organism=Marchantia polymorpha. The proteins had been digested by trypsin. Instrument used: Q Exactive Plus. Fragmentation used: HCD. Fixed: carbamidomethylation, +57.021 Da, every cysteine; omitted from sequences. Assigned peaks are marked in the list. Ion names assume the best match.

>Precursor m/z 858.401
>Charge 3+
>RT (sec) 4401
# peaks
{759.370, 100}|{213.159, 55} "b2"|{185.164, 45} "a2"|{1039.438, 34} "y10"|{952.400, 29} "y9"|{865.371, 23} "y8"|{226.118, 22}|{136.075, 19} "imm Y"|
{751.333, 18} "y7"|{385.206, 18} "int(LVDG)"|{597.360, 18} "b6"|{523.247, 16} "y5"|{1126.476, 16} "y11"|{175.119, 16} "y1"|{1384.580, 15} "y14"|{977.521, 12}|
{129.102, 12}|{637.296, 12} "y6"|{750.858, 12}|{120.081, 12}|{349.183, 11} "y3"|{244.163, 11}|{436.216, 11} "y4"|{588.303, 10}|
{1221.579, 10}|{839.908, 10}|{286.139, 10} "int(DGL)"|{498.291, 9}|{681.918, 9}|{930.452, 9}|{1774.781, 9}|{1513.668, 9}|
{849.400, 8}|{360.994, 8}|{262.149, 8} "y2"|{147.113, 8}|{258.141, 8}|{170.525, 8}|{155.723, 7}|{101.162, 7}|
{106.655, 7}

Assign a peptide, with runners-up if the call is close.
{"VLVDGLVDTYNGSNSSSNNNSSSSR": "fairly confident"}